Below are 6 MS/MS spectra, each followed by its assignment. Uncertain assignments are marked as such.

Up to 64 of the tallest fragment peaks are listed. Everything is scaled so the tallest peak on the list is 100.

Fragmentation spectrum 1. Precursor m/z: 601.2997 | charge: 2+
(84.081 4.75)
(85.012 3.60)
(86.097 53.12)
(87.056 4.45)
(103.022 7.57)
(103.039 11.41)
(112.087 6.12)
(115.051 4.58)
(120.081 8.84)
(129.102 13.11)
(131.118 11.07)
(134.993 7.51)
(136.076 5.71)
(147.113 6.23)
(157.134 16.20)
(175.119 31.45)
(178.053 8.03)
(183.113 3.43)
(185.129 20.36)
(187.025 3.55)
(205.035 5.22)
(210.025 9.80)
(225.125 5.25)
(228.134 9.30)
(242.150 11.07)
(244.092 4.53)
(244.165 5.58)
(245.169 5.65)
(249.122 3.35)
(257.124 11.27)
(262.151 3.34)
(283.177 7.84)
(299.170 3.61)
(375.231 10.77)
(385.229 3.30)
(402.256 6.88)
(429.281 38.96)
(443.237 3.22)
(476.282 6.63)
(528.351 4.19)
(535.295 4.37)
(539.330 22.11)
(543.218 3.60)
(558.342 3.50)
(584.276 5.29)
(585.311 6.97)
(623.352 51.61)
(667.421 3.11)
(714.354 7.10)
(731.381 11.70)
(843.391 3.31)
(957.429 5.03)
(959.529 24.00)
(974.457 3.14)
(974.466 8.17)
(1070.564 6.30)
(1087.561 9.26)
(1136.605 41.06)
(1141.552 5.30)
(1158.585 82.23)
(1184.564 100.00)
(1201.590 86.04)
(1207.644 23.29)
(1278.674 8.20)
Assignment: LAGGDGERPSSR
Conf.: fair, 65%
Interpreted peaks: 86.10 Imm-L/I, 112.09 Imm-R-NH3, 157.13 a2, 175.12 y1, 185.13 b2, 242.15 b3, 262.15 y2, 299.17 b4, 585.31 y5-NH3, 714.35 y6-NH3, 731.38 y6, 1201.59 p

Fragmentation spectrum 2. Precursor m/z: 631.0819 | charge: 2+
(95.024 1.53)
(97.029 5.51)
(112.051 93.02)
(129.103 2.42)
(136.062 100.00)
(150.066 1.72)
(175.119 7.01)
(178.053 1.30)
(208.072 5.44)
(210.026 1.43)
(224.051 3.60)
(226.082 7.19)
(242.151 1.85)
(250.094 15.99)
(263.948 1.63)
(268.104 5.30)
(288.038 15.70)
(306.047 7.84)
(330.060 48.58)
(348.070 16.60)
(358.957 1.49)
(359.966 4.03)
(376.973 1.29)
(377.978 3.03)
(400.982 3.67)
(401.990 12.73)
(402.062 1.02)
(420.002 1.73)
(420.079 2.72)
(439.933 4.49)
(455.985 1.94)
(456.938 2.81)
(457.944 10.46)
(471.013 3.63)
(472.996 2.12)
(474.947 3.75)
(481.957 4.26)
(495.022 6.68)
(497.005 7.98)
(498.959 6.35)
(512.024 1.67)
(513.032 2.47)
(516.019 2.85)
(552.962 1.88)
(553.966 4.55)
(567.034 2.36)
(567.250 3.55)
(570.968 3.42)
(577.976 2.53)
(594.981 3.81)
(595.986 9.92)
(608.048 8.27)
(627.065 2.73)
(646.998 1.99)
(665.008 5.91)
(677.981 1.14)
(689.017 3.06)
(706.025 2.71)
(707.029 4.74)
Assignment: no reliable match

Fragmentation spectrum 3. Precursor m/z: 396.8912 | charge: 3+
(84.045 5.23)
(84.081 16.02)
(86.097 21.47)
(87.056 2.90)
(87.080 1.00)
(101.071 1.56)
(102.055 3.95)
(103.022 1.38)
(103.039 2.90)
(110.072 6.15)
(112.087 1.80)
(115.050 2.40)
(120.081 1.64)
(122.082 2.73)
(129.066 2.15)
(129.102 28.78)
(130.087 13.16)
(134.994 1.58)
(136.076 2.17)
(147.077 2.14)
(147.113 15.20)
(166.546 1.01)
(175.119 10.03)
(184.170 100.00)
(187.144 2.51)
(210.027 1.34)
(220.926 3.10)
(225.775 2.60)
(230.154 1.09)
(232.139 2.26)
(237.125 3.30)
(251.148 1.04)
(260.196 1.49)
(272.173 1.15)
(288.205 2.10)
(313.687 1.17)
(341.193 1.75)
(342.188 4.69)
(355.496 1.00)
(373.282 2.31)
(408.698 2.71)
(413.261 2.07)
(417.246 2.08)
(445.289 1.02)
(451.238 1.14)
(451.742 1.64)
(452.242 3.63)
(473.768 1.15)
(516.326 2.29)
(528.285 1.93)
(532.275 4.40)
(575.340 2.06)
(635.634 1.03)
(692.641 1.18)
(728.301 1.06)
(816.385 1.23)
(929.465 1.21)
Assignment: GGKKDQSDLIK
Conf.: good, 90%
Mods: none; Formula: C50H89N15O18; Organism: Saccharomyces cerevisiae
Interpreted peaks: 84.05 Imm-Q-NH3, 84.08 Imm-K-NH3, 86.10 Imm-L/I, 87.06 a2, 101.07 Imm-Q, 115.05 b2, 129.10 y1-H2O, 130.09 y1-NH3, 147.11 y1, 187.14 y3(2+), 260.20 y2, 373.28 y3, 408.70 b8(2+), 473.77 y8(2+), 575.34 y5, 816.39 b8, 929.47 b9

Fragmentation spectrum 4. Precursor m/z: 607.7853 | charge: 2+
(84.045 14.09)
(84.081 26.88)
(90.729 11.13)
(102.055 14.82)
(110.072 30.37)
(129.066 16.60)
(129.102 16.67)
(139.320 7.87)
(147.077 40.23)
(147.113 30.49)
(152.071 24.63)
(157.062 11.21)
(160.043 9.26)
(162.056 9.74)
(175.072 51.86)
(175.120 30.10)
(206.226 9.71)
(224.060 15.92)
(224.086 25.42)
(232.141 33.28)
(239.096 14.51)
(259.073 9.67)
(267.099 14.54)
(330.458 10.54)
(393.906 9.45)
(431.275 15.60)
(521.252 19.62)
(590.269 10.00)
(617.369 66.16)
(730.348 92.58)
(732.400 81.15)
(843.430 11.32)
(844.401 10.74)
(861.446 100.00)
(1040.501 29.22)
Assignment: no reliable match

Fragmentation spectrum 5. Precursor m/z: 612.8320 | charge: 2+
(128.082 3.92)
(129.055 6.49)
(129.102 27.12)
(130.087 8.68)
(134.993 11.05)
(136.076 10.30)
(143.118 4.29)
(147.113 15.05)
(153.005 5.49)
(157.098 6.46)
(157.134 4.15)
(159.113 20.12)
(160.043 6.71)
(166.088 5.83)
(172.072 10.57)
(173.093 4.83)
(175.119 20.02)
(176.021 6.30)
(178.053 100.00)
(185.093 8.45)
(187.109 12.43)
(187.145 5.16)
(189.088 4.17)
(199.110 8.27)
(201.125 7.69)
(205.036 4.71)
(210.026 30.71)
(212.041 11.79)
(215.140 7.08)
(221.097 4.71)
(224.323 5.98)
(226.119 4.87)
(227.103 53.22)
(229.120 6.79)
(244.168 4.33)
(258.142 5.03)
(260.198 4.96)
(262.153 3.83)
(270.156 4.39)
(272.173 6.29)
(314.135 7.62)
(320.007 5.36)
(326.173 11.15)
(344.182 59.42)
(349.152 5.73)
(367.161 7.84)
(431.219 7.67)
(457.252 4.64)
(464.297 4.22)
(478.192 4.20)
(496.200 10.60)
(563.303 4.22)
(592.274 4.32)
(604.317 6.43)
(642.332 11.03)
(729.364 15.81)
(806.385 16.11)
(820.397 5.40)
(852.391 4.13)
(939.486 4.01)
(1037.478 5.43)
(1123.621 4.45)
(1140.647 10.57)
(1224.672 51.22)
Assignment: no reliable match

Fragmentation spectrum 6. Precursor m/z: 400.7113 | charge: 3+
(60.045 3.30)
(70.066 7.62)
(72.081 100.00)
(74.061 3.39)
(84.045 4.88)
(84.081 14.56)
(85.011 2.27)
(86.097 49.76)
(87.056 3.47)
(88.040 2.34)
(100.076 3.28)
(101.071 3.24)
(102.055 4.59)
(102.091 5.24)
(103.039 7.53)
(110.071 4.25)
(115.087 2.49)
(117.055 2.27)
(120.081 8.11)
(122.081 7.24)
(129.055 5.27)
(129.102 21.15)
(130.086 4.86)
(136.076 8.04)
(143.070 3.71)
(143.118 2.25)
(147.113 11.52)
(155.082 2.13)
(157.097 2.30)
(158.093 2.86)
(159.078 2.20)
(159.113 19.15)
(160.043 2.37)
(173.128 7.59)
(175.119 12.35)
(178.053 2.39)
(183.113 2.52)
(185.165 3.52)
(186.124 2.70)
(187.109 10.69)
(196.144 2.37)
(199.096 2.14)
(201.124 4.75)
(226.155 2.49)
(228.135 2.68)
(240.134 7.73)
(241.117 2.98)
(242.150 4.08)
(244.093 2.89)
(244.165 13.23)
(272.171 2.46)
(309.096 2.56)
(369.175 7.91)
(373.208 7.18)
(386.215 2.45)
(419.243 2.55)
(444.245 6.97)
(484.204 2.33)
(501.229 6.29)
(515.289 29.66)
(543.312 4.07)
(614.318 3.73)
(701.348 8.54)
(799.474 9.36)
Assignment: no confident match

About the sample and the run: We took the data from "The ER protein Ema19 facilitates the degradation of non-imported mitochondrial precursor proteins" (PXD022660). The study covers Chlamydomonas reinhardtii and Saccharomyces cerevisiae. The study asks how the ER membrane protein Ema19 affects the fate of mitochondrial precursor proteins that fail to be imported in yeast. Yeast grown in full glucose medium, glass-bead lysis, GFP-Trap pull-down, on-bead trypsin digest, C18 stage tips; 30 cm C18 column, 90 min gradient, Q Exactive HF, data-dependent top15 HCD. Proteolysis was carried out with trypsin. Analysis was carried out on Q Exactive HF. The software merged each recognised isotope cluster into one peak at charge 1.